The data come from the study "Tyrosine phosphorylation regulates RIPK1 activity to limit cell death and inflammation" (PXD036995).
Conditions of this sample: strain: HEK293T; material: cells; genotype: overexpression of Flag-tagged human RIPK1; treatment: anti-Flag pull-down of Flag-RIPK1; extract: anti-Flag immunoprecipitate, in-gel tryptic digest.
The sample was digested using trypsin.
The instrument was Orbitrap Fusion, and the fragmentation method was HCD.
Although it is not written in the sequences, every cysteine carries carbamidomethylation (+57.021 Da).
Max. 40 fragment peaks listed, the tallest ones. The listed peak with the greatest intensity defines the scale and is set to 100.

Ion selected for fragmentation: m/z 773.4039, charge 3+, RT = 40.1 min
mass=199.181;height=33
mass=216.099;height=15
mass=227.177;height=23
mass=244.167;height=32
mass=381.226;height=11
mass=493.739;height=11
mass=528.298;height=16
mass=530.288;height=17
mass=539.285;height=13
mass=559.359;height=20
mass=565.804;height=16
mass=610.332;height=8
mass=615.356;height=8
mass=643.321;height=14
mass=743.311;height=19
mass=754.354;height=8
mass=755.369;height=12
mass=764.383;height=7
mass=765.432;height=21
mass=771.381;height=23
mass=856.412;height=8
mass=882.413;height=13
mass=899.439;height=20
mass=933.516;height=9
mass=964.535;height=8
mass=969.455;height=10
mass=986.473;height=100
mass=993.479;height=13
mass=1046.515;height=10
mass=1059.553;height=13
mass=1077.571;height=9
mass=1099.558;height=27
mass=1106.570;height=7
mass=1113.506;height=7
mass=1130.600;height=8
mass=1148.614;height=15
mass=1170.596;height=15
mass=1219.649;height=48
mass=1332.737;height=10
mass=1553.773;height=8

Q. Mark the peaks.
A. 244.167: y2 +PK, 381.226: y3 +H, 528.298: y4 +F, 643.321: y5 +D, 771.381: y6 +Q, 899.439: y7 +Q, 986.473: y8 +S, 493.739: y8^2+, 1099.558: y9 +I, 1170.596: y10 +A, 1553.773: y15, 1046.515: y20^2+, 227.177: b2 +II, 765.432: b7, 933.516: b9 +PA, 1077.571: b11 +GS, 539.285: b11^2+, 1148.614: b12 +A, 1219.649: b13 +A, 610.332: b13^2+, 1332.737: b14 +I, 754.354: y6-NH3, 882.413: y7-NH3, 969.455: y8-NH3, 1059.553: b11-H2O, 530.288: b11-H2O^2+, 1130.600: b12-H2O, 565.804: b12-H2O^2+, 199.181: a2, 216.099: int. SQ

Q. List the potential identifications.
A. IILNSHSPAGSAAISQQDFHPK, very strong

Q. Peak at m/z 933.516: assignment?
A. The signal at m/z 933.516 corresponds to b9, namely the first 9 residues (IILNSHSPA), charge 1+.

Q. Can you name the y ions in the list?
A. y2, y3, y4, y5, y6, y7, y8, y9, y10, y15 and y20.